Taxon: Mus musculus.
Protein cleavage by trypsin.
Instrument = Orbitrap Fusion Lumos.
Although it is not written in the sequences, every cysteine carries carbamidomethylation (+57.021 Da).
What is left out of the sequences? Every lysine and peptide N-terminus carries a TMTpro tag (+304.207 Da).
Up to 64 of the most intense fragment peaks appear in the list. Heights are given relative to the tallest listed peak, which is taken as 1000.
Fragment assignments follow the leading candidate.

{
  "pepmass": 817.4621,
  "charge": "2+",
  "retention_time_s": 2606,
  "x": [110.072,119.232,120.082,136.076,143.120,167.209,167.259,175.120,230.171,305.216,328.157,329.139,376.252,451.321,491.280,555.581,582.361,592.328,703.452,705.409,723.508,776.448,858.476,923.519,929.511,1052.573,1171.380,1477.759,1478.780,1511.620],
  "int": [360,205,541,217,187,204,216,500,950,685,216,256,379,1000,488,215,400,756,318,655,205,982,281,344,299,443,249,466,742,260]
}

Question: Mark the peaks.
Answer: 120.08 imm F | 305.22 whole tag | 376.25 b1 | 451.32 y1 | 491.28 b2 | 582.36 y2 | 592.33 b3 | 705.41 b4 | 776.45 b5 | 858.48 y4 | 923.52 b6 | 929.51 y5

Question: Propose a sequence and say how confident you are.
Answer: ADTLAFEMK
Estimated probability: 99%
Also possible: none in contention

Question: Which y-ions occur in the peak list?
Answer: y1, y2, y4 and y5.

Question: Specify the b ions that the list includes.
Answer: b1, b2, b3, b4, b5 and b6.

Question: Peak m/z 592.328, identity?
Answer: The ion b3 gives the peak at m/z 592.328; it corresponds to the first 3 residues (ADT), charge 1+.